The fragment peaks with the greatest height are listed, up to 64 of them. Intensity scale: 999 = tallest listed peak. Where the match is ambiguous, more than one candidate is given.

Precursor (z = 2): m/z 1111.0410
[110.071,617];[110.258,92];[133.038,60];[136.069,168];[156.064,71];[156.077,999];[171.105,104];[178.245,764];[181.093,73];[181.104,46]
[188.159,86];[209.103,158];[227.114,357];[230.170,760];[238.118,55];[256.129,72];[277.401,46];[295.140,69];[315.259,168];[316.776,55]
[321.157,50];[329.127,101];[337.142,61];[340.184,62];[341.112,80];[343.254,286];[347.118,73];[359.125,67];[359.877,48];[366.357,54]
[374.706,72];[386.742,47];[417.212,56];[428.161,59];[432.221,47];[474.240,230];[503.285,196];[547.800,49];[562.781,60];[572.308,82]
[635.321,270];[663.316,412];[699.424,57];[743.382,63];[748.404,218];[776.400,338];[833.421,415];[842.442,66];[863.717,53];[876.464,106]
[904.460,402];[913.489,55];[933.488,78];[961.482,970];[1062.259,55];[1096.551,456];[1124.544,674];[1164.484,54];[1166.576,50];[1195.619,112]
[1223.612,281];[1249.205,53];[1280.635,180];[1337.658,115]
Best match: (tmt)-IC(cam)C(cam)IGAGYVGGPTC(cam)SVIAH
Match probability: 0.99
Other candidates: none close
Mods: a TMT 6/10/11-plex tag on the N-terminus, carbamidomethylation on C2, carbamidomethylation on C3 and carbamidomethylation on C14; Elemental formula: C92[13C]4H154N25[15N]O28S3; Theoretical neutral mass: 2220.0693 Da; Mass error: -0.8 ppm; Intensity explained: 72%; Backbone bonds with an ion: 13 of 18; Protein match: UDP-glucose 6-dehydrogenase (UGDH, O60701); Protein positions: 7-25; Organism: Homo sapiens; Order taken from the database: P12-I17
Labelled peaks: 110.071 immonium H | 156.077 y1 | 209.103 y2-H2O | 227.114 y2 | 230.170 whole tag | 238.118 int. GPT-H2O | 256.129 int. GPT | 315.259 a1 | 343.254 b1 | 503.285 b2 | 635.321 a3 | 663.316 b3 | 748.404 a4 | 776.400 b4 | 833.421 b5 | 876.464 a6 | 904.460 b6 | 933.488 a7 | 961.482 b7 | 1096.551 a8 | 1124.544 b8 | 1195.619 a9 | 1223.612 b9 | 1280.635 b10 | 1337.658 b11

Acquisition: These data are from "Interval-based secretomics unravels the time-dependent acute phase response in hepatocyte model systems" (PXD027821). Species of origin: Homo sapiens. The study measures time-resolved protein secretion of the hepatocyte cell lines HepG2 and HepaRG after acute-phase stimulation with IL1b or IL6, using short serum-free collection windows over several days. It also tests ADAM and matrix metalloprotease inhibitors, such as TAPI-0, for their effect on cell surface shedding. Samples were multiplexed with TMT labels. Protease for the digest: trypsin. Measurements were performed with Q Exactive as the instrument.